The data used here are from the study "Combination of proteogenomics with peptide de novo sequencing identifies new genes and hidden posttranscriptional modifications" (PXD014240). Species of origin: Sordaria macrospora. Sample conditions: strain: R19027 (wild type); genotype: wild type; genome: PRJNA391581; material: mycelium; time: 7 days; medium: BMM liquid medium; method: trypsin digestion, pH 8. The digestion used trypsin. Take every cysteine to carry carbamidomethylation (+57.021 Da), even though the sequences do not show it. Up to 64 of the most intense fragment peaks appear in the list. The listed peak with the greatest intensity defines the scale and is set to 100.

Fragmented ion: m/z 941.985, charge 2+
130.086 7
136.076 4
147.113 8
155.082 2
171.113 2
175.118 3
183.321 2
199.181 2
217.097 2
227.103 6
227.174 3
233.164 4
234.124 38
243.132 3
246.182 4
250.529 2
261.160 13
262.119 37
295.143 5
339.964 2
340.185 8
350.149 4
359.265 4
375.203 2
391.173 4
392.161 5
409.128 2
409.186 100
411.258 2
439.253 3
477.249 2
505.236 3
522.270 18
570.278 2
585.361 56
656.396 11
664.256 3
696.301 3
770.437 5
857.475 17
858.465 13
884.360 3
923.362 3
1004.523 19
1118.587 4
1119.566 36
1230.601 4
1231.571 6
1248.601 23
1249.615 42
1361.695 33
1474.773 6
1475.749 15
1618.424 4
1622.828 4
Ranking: {"NFFLLEDFSNAPELVK": 0.99}
Modifications: none
Calculated mass: 1881.9513 Da
Matched intensity: 76%
Cleavages seen: 12 of 15
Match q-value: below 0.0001
Precursor neutral mass: 1881.955 Da
Explained peaks: y1-17 at 130.09, y1 at 147.11, int(LL-28) at 199.18, int(PE) at 227.10, int(LL) at 227.17, int(FL-28) at 233.16, a2 at 234.12, int(LE) at 243.13, y2 at 246.18, int(FL) at 261.16, b2 at 262.12, int(FF) at 295.14, int(PEL) at 340.19, y3 at 359.27, b3-18 at 391.17, b3-17 at 392.16, b3 at 409.19, int(PELV) at 439.25, b4-17 at 505.24, b4 at 522.27, y5 at 585.36, y6 at 656.40, y7 at 770.44, y8 at 857.48, y10 at 1119.57, y11-18 at 1230.60, y11-17 at 1231.57, y11 at 1248.60, y12 at 1361.70, y13 at 1474.77